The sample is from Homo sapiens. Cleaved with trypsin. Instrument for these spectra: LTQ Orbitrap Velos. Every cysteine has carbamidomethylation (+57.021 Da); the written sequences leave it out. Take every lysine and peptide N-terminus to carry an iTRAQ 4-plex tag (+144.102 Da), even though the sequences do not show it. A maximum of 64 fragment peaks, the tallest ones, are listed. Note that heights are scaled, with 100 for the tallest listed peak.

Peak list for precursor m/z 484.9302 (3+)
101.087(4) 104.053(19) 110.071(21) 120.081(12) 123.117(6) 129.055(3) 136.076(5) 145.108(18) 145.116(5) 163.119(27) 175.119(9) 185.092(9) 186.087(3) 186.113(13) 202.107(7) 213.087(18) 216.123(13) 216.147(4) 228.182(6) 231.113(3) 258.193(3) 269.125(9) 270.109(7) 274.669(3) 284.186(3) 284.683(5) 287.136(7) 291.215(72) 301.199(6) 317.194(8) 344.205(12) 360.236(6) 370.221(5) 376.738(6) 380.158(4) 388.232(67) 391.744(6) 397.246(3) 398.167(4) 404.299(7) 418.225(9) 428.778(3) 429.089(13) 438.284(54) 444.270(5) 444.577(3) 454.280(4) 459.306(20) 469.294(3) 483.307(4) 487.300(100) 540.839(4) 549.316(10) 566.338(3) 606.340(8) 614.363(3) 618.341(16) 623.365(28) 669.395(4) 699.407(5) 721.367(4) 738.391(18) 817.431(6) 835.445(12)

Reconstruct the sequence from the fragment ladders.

The precursor m/z of 484.9302 at charge 3+ translates to a neutral mass of 1451.769 Da.

y series | from C-terminus | start H2O + H+ (19.018):
y1 291.215: +272.197 = K(+144.10)
y2 438.284: +147.069 = F
y3 566.338: +128.054 = Q
y4 623.365: +57.027 = G
y5 738.391: +115.026 = D
y6 835.445: +97.054 = P
How far from the last y ion to MH+? 617.33 = residues left unassigned

b series, N-terminal end first, starting from the mass of a proton (1.007):
b1 216.147: +215.140 = A with the terminal +144.10
b2 317.194: +101.047 = T
b3 388.232: +71.038 = A
b4 487.300: +99.068 = V
b5 618.341: +131.041 = M

The match is ATAVMPDGQFK (calculated mass 1451.769 Da).

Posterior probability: 0.99
Peak labels: 104.053 is M immonium; 120.081 is F immonium; 145.108 is cleaved tag; 185.092 is internal-PD-CO; 186.087 is internal-GQ; 213.087 is internal-PD; 216.147 is b1; 231.113 is internal-VM; 270.109 is internal-PDG; 291.215 is y1; 317.194 is b2; 360.236 is a3; 370.221 is b3-H2O; 388.232 is b3; 398.167 is internal-PDGQ; 418.225 is y6(2+); 438.284 is y2; 459.306 is a4; 469.294 is b4-H2O; 487.300 is b4; 549.316 is y3-NH3; 566.338 is y3; 606.340 is y4-NH3; 618.341 is b5; 623.365 is y4; 721.367 is y5-NH3; 738.391 is y5; 817.431 is y6-H2O; 835.445 is y6